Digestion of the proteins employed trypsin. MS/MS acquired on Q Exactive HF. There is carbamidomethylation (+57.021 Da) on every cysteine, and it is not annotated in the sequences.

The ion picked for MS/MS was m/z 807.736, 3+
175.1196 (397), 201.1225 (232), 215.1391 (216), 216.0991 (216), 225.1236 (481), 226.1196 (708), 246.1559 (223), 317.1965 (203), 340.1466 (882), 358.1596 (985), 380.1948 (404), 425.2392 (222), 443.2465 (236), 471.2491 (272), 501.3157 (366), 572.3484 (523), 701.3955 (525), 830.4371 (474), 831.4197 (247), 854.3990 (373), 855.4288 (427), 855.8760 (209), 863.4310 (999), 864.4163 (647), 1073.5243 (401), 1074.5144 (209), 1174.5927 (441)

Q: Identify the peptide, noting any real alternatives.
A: ELDIPQPPGQTATNEEEAALAAR
Match probability: 0.99

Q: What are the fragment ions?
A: 175.1196 [y1], 215.1391 [a2], 216.0991 [TN internal], 225.1236 [b2-H2O], 226.1196 [PQ internal], 246.1559 [y2], 317.1965 [y3], 340.1466 [b3-H2O], 358.1596 [b3], 380.1948 [QPPG internal], 471.2491 [b4], 501.3157 [y5], 572.3484 [y6], 701.3955 [y7], 830.4371 [y8], 863.4310 [y17 2+], 1073.5243 [y10], 1174.5927 [y11]